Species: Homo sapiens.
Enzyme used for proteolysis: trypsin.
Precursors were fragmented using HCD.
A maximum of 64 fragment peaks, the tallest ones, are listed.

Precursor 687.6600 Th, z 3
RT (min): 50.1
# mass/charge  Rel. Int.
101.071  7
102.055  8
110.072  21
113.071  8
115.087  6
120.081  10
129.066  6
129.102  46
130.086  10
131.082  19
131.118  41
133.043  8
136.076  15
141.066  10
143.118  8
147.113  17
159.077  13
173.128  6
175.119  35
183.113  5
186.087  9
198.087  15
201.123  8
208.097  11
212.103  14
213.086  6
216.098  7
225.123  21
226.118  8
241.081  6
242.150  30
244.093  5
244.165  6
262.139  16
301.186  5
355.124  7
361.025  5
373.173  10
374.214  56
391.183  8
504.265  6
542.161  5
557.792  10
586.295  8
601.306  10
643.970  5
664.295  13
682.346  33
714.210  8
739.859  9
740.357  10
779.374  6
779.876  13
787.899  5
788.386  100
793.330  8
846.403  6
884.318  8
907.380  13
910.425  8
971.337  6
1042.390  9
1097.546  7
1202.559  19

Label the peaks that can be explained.
- 175.119: y1+
- 374.214: y3+
- 586.295: y5+
- 557.792: y9++
- 601.306: y10++
- 739.859: y12++
- 788.386: y13++
- 910.425: y15++
- 242.150: b2+
- 1097.546: y9-NH3+
- 779.374: y13-H2O++
- 779.876: y13-NH3++
- 225.123: b2-NH3+
- 101.071: immonium Q
- 102.055: immonium E
- 120.081: immonium F
- 136.076: immonium Y
- 740.357: y12++ M+1

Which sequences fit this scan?
LQEDPNYSPQRFPN[+0.9840]AQR (0.85); else something else (0.15)

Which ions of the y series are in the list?
y1, y3, y5, y9, y10, y12, y13 and y15.

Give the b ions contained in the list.
b2.